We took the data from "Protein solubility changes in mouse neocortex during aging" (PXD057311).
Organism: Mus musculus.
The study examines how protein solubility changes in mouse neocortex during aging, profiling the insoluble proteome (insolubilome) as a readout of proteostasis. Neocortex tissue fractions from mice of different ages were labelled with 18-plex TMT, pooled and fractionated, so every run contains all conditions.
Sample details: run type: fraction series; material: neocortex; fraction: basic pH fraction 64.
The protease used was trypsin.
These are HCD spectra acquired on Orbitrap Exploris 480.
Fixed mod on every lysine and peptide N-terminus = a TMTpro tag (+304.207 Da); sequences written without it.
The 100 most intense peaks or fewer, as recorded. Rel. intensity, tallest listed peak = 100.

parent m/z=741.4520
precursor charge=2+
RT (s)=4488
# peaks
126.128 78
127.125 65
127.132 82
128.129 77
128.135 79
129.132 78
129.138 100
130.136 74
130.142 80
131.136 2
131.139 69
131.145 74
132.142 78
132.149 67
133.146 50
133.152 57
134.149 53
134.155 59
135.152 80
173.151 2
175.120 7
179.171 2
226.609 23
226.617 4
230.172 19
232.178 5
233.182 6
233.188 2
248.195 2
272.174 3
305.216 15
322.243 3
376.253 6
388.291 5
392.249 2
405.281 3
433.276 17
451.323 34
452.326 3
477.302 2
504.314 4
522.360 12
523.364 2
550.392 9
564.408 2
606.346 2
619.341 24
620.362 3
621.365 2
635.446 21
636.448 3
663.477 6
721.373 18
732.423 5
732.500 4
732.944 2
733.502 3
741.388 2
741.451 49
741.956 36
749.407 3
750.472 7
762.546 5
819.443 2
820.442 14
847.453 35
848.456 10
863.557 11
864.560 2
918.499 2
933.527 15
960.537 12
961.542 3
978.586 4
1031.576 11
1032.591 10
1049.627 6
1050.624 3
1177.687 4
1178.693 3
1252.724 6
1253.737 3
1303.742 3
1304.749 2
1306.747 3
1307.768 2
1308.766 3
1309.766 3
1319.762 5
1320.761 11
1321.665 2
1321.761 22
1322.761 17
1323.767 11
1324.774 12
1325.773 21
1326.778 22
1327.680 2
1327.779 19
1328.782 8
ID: QADLDLAK, probability 99%
Modified residues: only the fixed ones
Monoisotopic mass: 1480.8746 Da
Cleavages seen: 7 of 7
Taxon: Mus musculus
Order not shown by the fragments: none
Peak identities:
* 451.32 = y1
* 522.36 = y2
* 635.45 = y3
* 750.47 = y4
* 863.56 = y5
* 978.59 = y6
* 1049.63 = y7
* 433.28 = b1
* 504.31 = b2
* 619.34 = b3
* 732.42 = b4
* 847.45 = b5
* 960.54 = b6
* 1031.58 = b7
* 405.28 = a1
* 741.45 = precursor++
* 305.22 = cleaved tag
* 126.13 = tag reporter
* 127.13 = tag reporter
* 127.13 = tag reporter
* 128.13 = tag reporter
* 128.14 = tag reporter
* 129.13 = tag reporter
* 129.14 = tag reporter
* 130.14 = tag reporter
* 130.14 = tag reporter
* 131.14 = tag reporter
* 131.14 = tag reporter
* 131.15 = tag reporter
* 132.14 = tag reporter
* 132.15 = tag reporter
* 133.15 = tag reporter
* 133.15 = tag reporter
* 134.15 = tag reporter
* 134.16 = tag reporter
* 135.15 = tag reporter
* 452.33 = y1 13C
* 523.36 = y2 13C
* 636.45 = y3 13C
* 741.96 = precursor++ 13C
* 848.46 = b5 13C
* 864.56 = y5 13C
* 961.54 = b6 13C
* 1050.62 = y7 13C